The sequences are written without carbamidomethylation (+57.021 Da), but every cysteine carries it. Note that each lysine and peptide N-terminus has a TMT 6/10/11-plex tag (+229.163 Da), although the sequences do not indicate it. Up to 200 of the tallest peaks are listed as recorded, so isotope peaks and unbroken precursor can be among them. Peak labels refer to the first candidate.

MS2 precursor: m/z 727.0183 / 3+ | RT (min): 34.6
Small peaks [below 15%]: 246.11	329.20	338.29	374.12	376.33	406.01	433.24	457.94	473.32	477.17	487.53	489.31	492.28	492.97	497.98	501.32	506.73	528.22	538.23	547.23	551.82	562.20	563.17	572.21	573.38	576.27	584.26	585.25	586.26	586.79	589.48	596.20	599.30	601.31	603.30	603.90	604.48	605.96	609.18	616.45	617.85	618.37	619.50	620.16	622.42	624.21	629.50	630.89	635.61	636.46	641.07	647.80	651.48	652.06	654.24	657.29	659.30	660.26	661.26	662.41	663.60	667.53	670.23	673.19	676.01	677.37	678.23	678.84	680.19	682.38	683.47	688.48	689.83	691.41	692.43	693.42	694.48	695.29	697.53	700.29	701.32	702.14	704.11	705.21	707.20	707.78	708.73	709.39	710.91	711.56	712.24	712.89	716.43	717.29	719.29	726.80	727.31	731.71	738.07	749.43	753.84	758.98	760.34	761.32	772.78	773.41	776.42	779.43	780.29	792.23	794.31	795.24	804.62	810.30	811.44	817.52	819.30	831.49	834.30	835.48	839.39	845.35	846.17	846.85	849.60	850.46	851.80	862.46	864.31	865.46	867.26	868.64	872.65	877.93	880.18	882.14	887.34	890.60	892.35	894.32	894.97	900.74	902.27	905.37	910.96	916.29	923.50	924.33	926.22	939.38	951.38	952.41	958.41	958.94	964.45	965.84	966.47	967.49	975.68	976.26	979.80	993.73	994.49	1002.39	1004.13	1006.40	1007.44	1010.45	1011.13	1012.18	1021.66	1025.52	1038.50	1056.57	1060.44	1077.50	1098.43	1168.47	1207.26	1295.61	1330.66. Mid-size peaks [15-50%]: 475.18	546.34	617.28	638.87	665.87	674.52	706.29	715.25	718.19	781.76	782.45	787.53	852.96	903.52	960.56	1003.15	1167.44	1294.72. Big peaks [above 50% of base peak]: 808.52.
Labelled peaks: 246.11 -> y2, 374.12 -> y3, 475.18 -> y4, 546.34 -> y5, 617.28 -> y6, 718.19 -> y7, 329.20 -> b1, 492.28 -> b2, 760.34 -> b5, 923.50 -> b6, 1038.50 -> b7, 1167.44 -> b8, 584.26 -> b8 2+, 665.87 -> b9 2+, 781.76 -> b11 2+, 817.52 -> b12 2+, 852.96 -> b13 2+, 903.52 -> b14 2+, 1003.15 -> b16 2+, 772.78 -> b11-H2O 2+, 808.52 -> b12-H2O 2+, 894.32 -> b14-H2O 2+, 701.32 -> y7-NH3 or y12-H2O 2+, 547.23 -> y5 M+1, 719.29 -> y7 M+1, 761.32 -> b5 M+1, 924.33 -> b6 M+1, 1168.47 -> b8 M+1
Best hit: VYPGNYDEYMTAATQAR, probability 0.99
Modified residues: only the fixed ones | Molecular formula: C93[13C]4H144N23[15N]O31S | Monoisotopic mass: 2178.0255 Da | Mass error: +3.5 ppm | Matched intensity: 35% | Backbone bonds with an ion: 14 of 16

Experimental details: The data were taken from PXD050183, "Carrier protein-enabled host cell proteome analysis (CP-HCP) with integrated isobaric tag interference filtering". In terms of species, the sample is from Escherichia coli. Sample conditions: strain: DH5-alpha; material: cell lysate digest; medium: LB broth. Protein cleavage by trypsin. Instrument used: Orbitrap Fusion. Fragmentation used: CID. Fragment tolerance: 0.5 m/z.